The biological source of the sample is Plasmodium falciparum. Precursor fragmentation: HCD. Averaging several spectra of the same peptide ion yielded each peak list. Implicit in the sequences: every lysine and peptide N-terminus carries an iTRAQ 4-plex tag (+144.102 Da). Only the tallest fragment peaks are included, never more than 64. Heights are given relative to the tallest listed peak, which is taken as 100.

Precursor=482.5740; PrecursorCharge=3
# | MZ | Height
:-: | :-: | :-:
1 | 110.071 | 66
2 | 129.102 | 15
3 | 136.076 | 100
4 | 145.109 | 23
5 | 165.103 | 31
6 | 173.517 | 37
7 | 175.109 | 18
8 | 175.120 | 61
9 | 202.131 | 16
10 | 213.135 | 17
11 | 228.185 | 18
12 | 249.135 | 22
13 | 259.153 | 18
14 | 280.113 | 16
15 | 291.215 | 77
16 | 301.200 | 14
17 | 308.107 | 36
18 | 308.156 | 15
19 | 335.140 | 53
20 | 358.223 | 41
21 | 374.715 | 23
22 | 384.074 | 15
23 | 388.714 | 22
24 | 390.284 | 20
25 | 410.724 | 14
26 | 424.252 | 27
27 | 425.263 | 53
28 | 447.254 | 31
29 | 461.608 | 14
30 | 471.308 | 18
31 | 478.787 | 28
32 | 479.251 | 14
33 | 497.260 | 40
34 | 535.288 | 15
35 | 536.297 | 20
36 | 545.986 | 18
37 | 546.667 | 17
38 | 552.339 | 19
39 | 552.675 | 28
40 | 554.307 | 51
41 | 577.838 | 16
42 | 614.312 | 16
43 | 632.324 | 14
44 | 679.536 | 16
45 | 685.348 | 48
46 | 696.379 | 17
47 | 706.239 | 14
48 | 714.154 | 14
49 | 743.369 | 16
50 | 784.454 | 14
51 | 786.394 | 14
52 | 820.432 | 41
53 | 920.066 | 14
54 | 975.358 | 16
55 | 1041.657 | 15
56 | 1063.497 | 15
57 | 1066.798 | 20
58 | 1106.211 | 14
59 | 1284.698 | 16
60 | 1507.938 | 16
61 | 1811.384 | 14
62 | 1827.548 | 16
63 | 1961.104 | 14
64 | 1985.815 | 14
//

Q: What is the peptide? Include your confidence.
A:
#1 HTNYTMEHIR	99%

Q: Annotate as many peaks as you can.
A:
Imm-H	110.071
Imm-Y	136.076
whole tag	145.109
y1+	175.120
y3++	213.135
b3++	249.135
y3+	425.263
b3-H2O+	479.251
b3+	497.260
y4-H2O+	536.297
y4+	554.307
y5+	685.348
b5-H2O+	743.369
y6+	786.394
y8+	1063.497

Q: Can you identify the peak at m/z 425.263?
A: What appears at m/z 425.263 is y3+, namely the last 3 residues (HIR), charge 1+.

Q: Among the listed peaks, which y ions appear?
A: y1, y3, y4, y5, y6 and y8.

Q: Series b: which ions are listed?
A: b3.